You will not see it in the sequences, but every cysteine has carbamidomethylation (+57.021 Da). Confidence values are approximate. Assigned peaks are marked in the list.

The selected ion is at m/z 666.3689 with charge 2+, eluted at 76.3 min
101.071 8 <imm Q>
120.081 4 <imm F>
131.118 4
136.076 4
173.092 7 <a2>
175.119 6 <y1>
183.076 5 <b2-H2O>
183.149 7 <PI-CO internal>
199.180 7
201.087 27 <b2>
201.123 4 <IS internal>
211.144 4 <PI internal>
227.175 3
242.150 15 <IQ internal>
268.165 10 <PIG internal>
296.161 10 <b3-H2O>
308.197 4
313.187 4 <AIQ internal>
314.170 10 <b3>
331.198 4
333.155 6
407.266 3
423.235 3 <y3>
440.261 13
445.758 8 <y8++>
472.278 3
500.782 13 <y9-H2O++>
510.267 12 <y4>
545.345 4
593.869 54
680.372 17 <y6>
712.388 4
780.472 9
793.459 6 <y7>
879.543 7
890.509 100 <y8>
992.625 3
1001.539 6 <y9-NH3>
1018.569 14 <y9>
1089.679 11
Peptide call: EAIQPIGISFTR [almost certain]
Modified residues: none
Molecular formula: C60H98N16O18
Precursor mass error: -0.9 ppm
Explained intensity: 67%
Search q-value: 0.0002
Precursor neutral mass: 1330.723 Da
Order not shown by the fragments: E1-A2, G7-I8, F10-T11

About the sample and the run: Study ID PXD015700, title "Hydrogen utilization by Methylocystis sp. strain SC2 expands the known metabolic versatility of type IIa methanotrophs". Sample from Methylocystis hydrogenophila. The sample: strain: SC2; material: cells. Protease used: trypsin. For these measurements the instrument was Q Exactive.